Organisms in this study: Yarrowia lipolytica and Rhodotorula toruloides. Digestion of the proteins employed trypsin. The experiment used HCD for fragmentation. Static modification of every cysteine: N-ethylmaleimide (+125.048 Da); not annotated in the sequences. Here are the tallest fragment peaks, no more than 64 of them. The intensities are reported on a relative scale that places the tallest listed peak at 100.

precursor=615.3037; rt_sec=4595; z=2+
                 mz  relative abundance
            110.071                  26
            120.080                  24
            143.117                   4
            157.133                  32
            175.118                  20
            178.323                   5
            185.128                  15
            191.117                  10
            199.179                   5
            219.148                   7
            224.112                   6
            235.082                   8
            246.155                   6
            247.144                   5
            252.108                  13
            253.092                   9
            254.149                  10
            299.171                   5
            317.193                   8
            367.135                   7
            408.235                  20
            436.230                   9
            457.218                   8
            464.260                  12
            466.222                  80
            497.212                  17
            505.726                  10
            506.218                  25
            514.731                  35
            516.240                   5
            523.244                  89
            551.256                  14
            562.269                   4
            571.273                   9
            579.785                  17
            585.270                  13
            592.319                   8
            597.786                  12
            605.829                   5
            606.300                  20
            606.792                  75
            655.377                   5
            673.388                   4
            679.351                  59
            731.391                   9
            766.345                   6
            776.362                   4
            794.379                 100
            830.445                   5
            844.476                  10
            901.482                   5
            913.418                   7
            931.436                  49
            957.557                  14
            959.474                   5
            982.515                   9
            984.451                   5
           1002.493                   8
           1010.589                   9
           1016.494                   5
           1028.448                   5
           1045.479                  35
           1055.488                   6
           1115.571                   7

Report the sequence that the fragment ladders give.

The precursor has m/z 615.3037 and charge 2+, which gives a neutral mass of 1228.593 Da.

y fragments, read from the C-terminus, starting with one water and one proton (19.018):
y1 175.118: +156.100 = R
y2 246.155: +71.037 = A
y3 317.193: +71.038 = A
y4 464.260: +147.067 = F
y5 592.319: +128.059 = Q
y6 679.351: +87.032 = S
y7 794.379: +115.028 = D
y8 931.436: +137.057 = H
y9 1045.479: +114.043 = N
What remains between the final y ion and the whole peptide (MH+)? 184.12 = a gap consistent with A + L/I

From a start of one proton (1.007), the b ions read from the N-terminal end:
b2 185.128: +184.121 = a gap consistent with A + L/I
b3 299.171: +114.043 = N
b4 436.230: +137.059 = H
b5 551.256: +115.026 = D
b7 766.345: +215.089 = a gap consistent with N + T, or Q + S
b8 913.418: +147.073 = F
b9 984.451: +71.033 = A
b10 1055.488: +71.037 = A
(MH+ - H2O) less the final b ion: 156.10 = R

The steps fix {184.121}NHDSQFAAR, where a mass stands for residues that they leave open.

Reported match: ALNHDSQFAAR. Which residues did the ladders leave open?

184.121 = AL (calculated 184.121)
Peptide mass: 1228.595 Da (calculated).

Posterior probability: 99%
Labelled peaks: imm. H 110.071, imm. F 120.080, a2 157.133, y1 175.118, b2 185.128, internal NH-28 224.112, y2 246.155, internal NH 252.108, internal HD 253.092, b3 299.171, y3 317.193, internal NHD 367.135, a4 408.235, b4 436.230, y4 464.260, y8^2 466.222, y9-17^2 514.731, y9^2 523.244, b5 551.256, y10-17^2 571.273, y10^2 579.785, y5 592.319, precursor-18^2 606.300, precursor-17^2 606.792, y6 679.351, b7 766.345, y7-18 776.362, y7 794.379, b8 913.418, y8 931.436, b9 984.451, y9-17 1028.448, y9 1045.479, b10 1055.488